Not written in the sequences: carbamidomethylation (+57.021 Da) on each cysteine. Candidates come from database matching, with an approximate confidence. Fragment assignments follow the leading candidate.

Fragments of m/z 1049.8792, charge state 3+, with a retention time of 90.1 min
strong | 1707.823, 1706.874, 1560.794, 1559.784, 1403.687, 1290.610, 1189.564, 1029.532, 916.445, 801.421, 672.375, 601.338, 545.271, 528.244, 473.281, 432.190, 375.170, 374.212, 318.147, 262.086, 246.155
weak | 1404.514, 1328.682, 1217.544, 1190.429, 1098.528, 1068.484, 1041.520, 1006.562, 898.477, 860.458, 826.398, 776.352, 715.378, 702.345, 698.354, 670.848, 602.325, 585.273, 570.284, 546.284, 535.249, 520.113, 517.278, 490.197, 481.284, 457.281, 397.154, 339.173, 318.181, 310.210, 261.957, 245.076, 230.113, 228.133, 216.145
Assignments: y2 at 246.155, y3 at 374.212, y4 at 473.281, y5 at 601.338, y6 at 672.375, y7 at 801.421, y8 at 916.445, y9 at 1029.532, y10 at 1189.564, y11 at 1290.610, y12 at 1403.687, y12^2 at 702.345, y14 at 1559.784, b3 at 318.147, b4 at 432.190, b5 at 545.271, b7 at 715.378, b13 at 1328.682, b5-NH3 at 528.244, b6-NH3 at 585.273, b7-NH3 at 698.354, a5 at 517.278, NI internal at 228.133, QT internal at 230.113, DE internal at 245.076, M[Oxidation]N internal at 262.086, PVI internal at 310.210, IFG internal at 318.181, IM[Oxidation]N internal at 375.170, PVIF internal at 457.281, TCLD internal at 490.197, y14 iso1 at 1560.794
Shortlist:
1) GIM[Oxidation]NIGLQTSTPVIFGVLTCLDEAQVQAR (0.99)
Mods: oxidation on M3; Chemical formula: C136H227N37O44S2; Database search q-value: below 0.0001; Protein's organism: Phaeodactylum tricornutum; Residues whose order the peaks leave open: G1-M3, G6-L7, Q8-V13, I14-F15, G16-V17, A28-R29

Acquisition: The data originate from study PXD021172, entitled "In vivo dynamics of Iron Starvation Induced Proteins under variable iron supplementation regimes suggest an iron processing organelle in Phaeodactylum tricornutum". Source species: Phaeodactylum tricornutum. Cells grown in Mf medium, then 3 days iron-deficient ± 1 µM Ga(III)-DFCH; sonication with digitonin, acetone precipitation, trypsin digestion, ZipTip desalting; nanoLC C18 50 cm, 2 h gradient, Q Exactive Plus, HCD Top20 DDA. Digestion of the proteins employed trypsin. The instrument used was Q Exactive Plus.